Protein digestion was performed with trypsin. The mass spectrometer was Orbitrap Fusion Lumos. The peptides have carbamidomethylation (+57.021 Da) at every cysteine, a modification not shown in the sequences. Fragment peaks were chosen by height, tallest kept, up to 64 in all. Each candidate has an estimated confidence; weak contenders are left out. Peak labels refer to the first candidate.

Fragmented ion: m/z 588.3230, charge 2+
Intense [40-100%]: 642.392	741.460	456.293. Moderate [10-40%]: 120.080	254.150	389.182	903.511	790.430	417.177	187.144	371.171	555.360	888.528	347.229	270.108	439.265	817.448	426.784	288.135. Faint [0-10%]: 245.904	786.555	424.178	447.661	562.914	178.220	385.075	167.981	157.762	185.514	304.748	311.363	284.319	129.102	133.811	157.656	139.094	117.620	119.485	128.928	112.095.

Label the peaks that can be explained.
y4 (456.29), y5 +V (555.36), y6 +S (642.39), y7 +V (741.46), y8 +F (888.53), y4-NH3 (439.27), b3-H2O (270.11), b4-H2O (417.18), Imm-F (120.08)

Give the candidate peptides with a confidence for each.
EGTFVSVPARL
Confidence in the match: 99%

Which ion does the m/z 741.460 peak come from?
m/z 741.460 is y7: the last 7 residues (VSVPARL), charge 1+.

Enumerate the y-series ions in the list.
y4, y5, y6, y7 and y8.

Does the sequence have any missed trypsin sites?
After R10; 1 in total.

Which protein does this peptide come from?
Small ribosomal subunit protein uS4 (rpsD, A5FN16), residues 174 to 184.